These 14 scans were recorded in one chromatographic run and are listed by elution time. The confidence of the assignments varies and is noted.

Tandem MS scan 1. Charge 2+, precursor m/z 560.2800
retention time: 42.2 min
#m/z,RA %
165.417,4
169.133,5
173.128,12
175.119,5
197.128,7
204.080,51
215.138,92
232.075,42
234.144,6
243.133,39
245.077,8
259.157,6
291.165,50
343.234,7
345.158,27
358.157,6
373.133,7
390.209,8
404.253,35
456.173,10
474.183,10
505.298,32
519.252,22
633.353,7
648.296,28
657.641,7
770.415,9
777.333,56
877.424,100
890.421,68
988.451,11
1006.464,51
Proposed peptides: {"IEDEQTLGSK": "99%"}
Elemental formula: C46H78N12O20
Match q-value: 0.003
Precursor neutral mass: 1118.545 Da
Fragment ions: 234.144: y_2, 291.165: y_3, 404.253: y_4, 505.298: y_5, 633.353: y_6, 877.424: y_8, 1006.464: y_9, 243.133: b_2, 358.157: b_3, 988.451: y_9-H2O, 215.138: a_2, 245.077: ED internal, 373.133: DEQ internal, 474.183: DEQT internal

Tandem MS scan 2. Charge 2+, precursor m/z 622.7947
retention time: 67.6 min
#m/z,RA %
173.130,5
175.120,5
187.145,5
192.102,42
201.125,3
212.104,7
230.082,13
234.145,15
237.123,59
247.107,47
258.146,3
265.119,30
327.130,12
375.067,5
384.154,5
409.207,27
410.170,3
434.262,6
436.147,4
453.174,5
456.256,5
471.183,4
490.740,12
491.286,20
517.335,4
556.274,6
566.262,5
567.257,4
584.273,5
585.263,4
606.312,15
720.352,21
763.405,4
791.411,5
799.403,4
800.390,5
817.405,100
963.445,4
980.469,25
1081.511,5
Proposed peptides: no reliable match
Precursor neutral mass: 1243.575 Da

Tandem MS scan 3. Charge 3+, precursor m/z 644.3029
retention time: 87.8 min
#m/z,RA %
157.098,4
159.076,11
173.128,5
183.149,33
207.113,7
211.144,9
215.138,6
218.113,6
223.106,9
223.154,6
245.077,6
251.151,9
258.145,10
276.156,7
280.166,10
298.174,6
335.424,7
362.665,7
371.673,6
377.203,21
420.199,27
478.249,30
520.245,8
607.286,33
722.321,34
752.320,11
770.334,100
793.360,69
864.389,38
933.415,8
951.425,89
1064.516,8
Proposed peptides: unknown
Precursor neutral mass: 1929.887 Da

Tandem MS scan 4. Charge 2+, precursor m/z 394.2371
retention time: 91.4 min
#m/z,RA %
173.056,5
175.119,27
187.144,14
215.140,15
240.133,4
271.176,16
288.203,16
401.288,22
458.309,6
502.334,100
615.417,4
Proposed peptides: {"DGLTIIR": "80%", "DGITLIR": "10%"}
The sequence fits with Ile and with Leu.
Precursor neutral mass: 786.460 Da
Fragment ions for the first candidate: 175.119: y_1, 288.203: y_2, 401.288: y_3, 502.334: y_4, 615.417: y_5, 173.056: b_2, 271.176: y_2-NH3, 187.144: LT-CO internal, 215.140: LT internal

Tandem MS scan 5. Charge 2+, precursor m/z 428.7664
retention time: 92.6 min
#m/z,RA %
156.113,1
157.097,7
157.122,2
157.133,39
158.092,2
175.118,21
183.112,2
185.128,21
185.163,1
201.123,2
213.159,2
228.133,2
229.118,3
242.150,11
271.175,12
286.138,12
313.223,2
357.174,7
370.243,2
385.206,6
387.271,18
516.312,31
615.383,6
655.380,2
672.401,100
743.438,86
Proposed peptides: {"IAGVEVLR": "95%"}
Elemental formula: C38H69N11O11
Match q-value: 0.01
Precursor neutral mass: 855.518 Da
Fragment ions: 175.118: y_1, 387.271: y_3, 516.312: y_4, 615.383: y_5, 672.401: y_6, 743.438: y_7, 185.128: b_2, 242.150: b_3, 158.092: y_1-NH3, 271.175: y_2-NH3, 370.243: y_3-NH3, 655.380: y_6-NH3, 157.133: a_2, 157.097: GV internal, 185.163: VL-CO internal, 201.123: VE-CO internal, 213.159: VL internal, 228.133: AGV internal, 229.118: VE internal, 286.138: GVE internal, 357.174: AGVE internal, 385.206: GVEV internal

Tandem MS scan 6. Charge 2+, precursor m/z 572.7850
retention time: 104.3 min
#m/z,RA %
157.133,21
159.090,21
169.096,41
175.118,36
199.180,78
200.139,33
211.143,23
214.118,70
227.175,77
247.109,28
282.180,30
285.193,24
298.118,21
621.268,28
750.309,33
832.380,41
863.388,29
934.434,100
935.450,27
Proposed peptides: {"LPAIEMAEDR": "90%"}
Elemental formula: C48H81N13O17S
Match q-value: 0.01
Precursor neutral mass: 1143.555 Da
Fragment ions: 175.118: y_1, 621.268: y_5, 750.309: y_6, 863.388: y_7, 934.434: y_8, 211.143: b_2, 282.180: b_3

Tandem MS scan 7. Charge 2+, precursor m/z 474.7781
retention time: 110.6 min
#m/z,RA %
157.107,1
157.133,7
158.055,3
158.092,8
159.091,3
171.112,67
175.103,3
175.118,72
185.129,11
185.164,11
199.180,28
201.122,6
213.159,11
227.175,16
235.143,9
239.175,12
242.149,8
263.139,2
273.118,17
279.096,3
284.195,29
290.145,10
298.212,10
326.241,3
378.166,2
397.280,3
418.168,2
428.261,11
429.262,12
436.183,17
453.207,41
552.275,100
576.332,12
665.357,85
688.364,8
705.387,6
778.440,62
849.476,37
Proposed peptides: {"LGLLYVDR": "75%", "LGLLVYDR": "5%"}
The order of two neighbouring residues is in doubt.
Precursor neutral mass: 947.542 Da
Fragment ions for the first candidate: 175.118: y_1, 290.145: y_2, 552.275: y_4, 665.357: y_5, 778.440: y_6, 171.112: b_2, 284.195: b_3, 397.280: b_4, 157.107: y_1-H2O, 158.092: y_1-NH3, 273.118: y_2-NH3, 199.180: LL-CO internal, 227.175: LL internal, 235.143: YV-CO internal, 263.139: YV internal, 378.166: YVD internal

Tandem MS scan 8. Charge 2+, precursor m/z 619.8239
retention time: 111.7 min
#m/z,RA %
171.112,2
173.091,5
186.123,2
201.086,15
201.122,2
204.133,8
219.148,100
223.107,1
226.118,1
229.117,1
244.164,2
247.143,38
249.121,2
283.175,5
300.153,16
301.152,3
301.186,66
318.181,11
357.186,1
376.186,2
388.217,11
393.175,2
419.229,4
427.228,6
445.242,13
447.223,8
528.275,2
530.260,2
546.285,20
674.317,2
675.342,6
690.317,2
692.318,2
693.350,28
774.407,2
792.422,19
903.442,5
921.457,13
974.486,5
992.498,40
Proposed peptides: no reliable match
Precursor neutral mass: 1237.633 Da

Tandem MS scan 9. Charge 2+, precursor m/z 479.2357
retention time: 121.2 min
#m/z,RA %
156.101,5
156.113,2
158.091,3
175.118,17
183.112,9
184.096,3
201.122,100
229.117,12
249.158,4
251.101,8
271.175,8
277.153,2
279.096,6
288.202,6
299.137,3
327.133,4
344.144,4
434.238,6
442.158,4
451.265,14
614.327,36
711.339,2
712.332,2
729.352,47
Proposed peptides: {"DLDYYLR": "90%"}
Elemental formula: C44H64N10O14
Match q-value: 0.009
Precursor neutral mass: 956.457 Da
Fragment ions: 175.118: y_1, 288.202: y_2, 451.265: y_3, 614.327: y_4, 729.352: y_5, 229.117: b_2, 344.144: b_3, 158.091: y_1-NH3, 271.175: y_2-NH3, 434.238: y_3-NH3, 711.339: y_5-H2O, 712.332: y_5-NH3, 201.122: a_2, 249.158: YL-CO internal, 251.101: DY-CO internal, 277.153: YL internal, 279.096: DY internal, 299.137: YY-CO internal, 327.133: YY internal, 442.158: DYY internal

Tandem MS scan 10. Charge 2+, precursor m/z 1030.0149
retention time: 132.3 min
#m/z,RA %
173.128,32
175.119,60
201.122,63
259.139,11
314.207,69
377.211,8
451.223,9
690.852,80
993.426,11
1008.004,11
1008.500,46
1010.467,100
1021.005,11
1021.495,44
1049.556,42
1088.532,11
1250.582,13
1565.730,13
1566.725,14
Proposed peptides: unassigned
Precursor neutral mass: 2058.015 Da

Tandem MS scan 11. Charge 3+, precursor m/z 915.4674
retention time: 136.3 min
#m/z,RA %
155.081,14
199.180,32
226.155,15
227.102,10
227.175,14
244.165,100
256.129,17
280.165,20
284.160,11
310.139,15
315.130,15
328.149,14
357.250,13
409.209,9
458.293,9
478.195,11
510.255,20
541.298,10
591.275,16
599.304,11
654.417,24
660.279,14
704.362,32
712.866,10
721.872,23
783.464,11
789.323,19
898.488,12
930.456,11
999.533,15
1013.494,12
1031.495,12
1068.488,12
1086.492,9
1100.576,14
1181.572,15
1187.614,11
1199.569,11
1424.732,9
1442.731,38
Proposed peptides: no peptide assigned
Precursor neutral mass: 2743.380 Da

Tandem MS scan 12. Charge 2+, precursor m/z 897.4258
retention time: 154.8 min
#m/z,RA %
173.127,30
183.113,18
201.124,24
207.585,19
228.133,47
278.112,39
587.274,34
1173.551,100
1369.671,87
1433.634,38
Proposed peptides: {"GGYFPVPPTDTMQDLR": "60%"}
Precursor neutral mass: 1792.837 Da
Fragment ions: 1173.551: y_10, 587.274: y_10^2, 1369.671: y_12, 278.112: b_3

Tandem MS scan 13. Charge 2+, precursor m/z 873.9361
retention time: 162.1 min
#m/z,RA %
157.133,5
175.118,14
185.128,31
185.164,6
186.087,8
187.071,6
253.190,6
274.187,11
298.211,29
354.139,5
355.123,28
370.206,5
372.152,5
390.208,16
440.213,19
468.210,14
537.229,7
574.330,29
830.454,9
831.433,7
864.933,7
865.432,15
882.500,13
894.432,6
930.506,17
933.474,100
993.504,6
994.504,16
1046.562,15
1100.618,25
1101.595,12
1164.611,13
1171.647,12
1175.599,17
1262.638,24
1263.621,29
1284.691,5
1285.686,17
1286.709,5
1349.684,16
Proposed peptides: none found
Precursor neutral mass: 1745.858 Da

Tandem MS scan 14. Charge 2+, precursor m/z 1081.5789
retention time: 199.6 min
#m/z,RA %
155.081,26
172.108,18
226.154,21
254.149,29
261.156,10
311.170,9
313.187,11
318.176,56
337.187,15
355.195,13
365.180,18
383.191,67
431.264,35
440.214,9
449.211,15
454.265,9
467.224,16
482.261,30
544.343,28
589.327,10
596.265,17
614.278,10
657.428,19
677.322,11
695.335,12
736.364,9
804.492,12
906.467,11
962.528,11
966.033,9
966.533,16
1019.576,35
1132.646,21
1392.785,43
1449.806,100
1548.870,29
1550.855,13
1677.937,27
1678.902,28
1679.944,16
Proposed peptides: {"GSSPGVEVGPYLSQFLLIGNK": "99%"}
Elemental formula: C99H156N24O30
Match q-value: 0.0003
Precursor neutral mass: 2161.143 Da
Fragment ions: 261.156: y_2, 318.176: y_3, 431.264: y_4, 544.343: y_5, 657.428: y_6, 804.492: y_7, 1019.576: y_9, 1392.785: y_12, 1449.806: y_13, 1548.870: y_14, 1677.937: y_15, 966.033: y_18^2, 614.278: b_7, 467.224: b_6-H2O, 596.265: b_7-H2O, 695.335: b_8-H2O, 155.081: PG internal, 254.149: PGV internal, 383.191: PGVE internal, 482.261: PGVEV internal, 736.364: PYLSQF internal, 966.533: y_18^2+i

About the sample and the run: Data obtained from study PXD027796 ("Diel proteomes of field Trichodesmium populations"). Sample conditions: organism: Trichodesmium; material: colonies of mixed morphology; setting: open ocean surface, subtropical Atlantic; extract: SDS protein extract, tryptic digest. Digestion enzyme: trypsin. Spectrometer: Q Exactive HF.